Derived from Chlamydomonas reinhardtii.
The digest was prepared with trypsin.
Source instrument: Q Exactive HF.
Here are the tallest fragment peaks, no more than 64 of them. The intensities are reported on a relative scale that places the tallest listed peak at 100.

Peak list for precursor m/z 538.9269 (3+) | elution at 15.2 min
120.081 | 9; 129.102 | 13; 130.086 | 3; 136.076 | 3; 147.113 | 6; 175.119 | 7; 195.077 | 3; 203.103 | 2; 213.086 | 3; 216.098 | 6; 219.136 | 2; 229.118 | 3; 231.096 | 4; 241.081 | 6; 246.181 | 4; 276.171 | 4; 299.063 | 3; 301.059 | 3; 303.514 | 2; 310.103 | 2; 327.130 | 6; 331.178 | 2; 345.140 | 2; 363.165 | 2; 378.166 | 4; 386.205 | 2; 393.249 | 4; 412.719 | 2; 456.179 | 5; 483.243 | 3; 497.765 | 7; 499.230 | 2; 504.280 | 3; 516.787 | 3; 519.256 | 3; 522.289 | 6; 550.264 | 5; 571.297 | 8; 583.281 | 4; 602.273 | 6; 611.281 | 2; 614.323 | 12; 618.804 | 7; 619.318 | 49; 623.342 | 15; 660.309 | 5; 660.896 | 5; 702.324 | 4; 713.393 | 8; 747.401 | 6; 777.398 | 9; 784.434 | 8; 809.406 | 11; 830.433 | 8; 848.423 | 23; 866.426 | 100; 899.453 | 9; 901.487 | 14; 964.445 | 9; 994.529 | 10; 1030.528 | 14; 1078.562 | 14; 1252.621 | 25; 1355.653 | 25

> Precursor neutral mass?
1613.759 Da, the result of (m/z minus 1.00728) times 3.

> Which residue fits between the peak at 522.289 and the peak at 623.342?
The spacing comes out at 101.053. That corresponds to threonine (T), residue mass 101.048.

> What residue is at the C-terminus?
Lysine [K].

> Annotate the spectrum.
147.113 y_1+ +K, 246.181 y_2+ +V, 393.249 y_3+ +F, 522.289 y_4+ +E, 623.342 y_5+ +T, 809.406 y_7+ +GE, 866.426 y_8+ +G, 994.529 y_9+ +K, 497.765 y_9++, 571.297 y_10++ +F, 129.102 y_1-H2O+, 130.086 y_1-NH3+, 504.280 y_4-H2O+, 848.423 y_8-H2O+, 1252.621 y_11-NH3+, 241.081 b_2-H2O+, 456.179 b_4-H2O+, 231.096 a_2+, 216.098 internal-SQ, 276.171 internal-FK, 327.130 internal-ESQ-H2O, 345.140 internal-ESQ, 363.165 internal-SQF, 378.166 internal-TEF, 120.081 imm F

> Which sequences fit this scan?
EESQFKGGETEFVK
Estimated confidence: 99%

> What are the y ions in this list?
y1, y2, y3, y4, y5, y7, y8, y9 and y10.

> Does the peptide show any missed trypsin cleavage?
The peptide has 1, after K6.